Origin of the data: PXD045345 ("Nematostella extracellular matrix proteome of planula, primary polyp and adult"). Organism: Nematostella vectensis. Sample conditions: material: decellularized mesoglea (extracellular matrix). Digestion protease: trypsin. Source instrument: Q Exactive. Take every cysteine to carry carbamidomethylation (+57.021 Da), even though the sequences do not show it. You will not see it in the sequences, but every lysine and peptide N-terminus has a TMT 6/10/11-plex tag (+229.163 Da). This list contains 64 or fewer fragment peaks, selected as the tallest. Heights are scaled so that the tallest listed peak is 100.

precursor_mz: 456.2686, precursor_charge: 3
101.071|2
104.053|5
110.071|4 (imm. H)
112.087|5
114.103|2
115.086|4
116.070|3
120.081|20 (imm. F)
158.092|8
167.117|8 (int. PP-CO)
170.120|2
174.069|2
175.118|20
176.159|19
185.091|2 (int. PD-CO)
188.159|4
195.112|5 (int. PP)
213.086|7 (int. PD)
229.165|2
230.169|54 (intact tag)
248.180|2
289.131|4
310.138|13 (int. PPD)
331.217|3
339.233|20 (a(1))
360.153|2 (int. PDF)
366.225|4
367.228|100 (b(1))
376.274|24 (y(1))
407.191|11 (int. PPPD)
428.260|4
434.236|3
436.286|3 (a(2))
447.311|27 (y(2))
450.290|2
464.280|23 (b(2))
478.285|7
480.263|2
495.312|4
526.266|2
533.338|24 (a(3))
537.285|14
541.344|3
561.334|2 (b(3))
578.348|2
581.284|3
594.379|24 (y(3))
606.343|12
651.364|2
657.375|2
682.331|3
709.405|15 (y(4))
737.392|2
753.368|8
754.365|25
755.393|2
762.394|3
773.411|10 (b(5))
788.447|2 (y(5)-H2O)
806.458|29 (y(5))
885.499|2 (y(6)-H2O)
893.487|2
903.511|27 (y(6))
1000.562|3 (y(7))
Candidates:
#1 HPPPDFAK [0.99]
PTMs: only the fixed ones
Molecular formula: C59[13C]8H101N13[15N]2O15
Precursor mass error: +2.1 ppm
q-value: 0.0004
Source protein: Importin subunit alpha (NEMVEDRAFT_v1g169201, A7SD78)
Residues: 234-241
Species: Nematostella vectensis